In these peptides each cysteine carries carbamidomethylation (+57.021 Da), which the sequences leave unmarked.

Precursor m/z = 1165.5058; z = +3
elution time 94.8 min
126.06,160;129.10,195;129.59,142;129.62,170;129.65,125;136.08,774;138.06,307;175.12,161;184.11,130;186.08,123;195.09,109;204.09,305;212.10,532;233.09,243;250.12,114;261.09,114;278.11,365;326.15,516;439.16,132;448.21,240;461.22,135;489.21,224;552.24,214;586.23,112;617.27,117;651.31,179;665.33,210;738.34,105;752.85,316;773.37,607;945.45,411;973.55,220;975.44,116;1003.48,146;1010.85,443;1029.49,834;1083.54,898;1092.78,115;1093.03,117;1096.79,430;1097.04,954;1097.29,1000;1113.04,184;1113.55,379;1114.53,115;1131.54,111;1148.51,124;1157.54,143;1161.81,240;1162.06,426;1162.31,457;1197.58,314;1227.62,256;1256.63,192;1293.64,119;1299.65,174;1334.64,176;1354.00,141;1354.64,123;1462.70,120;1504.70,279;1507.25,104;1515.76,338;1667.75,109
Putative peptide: GTSDNVETNDEQAKDEDAAPFEQAQEQVGEDK
Confidence in the match: uncertain, 60%
Other candidates: anything else - uncertain, 40%
Ion assignments:
  448.21 y4
  1003.48 y9
  1131.54 y10
  1504.70 y13
  752.85 y13^2+
  129.10 y1-H2O

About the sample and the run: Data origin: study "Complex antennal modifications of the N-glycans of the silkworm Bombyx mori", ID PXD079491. organism=Bombyx mori. Experimental condition: extract: HILIC glycopeptide enrichment, trypsin in-solution digest. Enzymatic digestion was performed using trypsin. Tandem mass spectra were obtained on Q Exactive HF by means of HCD fragmentation.